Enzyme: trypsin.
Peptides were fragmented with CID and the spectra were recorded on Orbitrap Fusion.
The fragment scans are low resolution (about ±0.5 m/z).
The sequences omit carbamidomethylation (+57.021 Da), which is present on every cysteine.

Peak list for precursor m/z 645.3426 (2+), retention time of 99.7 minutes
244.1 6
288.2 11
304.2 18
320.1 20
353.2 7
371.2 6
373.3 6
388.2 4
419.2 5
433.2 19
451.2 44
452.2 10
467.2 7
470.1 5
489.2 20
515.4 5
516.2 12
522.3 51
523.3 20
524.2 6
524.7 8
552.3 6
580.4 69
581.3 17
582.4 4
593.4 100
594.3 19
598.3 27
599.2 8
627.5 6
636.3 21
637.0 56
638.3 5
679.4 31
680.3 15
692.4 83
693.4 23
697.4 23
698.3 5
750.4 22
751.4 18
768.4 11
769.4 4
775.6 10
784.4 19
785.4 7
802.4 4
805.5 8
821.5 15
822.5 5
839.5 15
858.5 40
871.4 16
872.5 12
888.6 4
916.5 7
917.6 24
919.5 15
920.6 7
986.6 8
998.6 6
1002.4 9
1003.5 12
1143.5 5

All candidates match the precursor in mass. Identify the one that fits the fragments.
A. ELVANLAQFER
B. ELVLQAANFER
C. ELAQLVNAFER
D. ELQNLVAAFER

D, sequence ELQNLVAAFER. b and y ions matched in the spectrum: 6 for A, 7 for B, 10 for C and 15 for D.

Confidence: 0.99
Peaks accounted for:
| m/z | ion |
|---|---|
| 304.2 | y2 |
| 353.2 | b3-H2O |
| 371.2 | b3 |
| 433.2 | y3-H2O |
| 451.2 | y3 |
| 452.2 | y3 isotope |
| 467.2 | b4-H2O |
| 522.3 | y4 |
| 523.3 | y4 isotope |
| 580.4 | b5-H2O |
| 593.4 | y5 |
| 594.3 | y5 isotope |
| 598.3 | b5 |
| 599.2 | b5 isotope |
| 636.3 | prec-H2O^2 |
| 679.4 | b6-H2O |
| 692.4 | y6 |
| 693.4 | y6 isotope |
| 697.4 | b6 |
| 698.3 | b6 isotope |
| 750.4 | b7-H2O |
| 768.4 | b7 |
| 769.4 | b7 isotope |
| 805.5 | y7 |
| 821.5 | b8-H2O |
| 839.5 | b8 |
| 919.5 | y8 |
| 920.6 | y8 isotope |
| 986.6 | b9 |